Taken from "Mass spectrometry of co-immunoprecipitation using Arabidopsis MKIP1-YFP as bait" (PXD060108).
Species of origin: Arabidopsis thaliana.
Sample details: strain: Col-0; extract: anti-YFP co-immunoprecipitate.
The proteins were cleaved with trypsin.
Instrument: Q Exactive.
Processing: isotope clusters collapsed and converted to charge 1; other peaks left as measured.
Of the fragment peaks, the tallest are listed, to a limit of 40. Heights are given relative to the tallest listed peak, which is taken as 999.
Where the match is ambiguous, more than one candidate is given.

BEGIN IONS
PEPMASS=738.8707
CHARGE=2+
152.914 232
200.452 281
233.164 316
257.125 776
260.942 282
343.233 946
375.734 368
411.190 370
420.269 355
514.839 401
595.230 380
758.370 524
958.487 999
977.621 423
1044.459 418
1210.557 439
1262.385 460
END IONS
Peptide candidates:
- AGQYVSLNEGDPVK - 90%
Modifications: none
Chemical formula: C64H101N17O23
Monoisotopic mass: 1475.7256 Da
Precursor error: +0.8 ppm
Bonds covered: 4 of 13
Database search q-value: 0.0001
Measured neutral mass: 1475.727 Da
Residues the ladder does not order: A1-Q3, Y4-V5, S6-L7, N8-D11, P12-K14
Annotated peaks:
m/z 958.49: y_9+
m/z 343.23: y_3+
m/z 257.13: b_3+
m/z 758.37: y_7+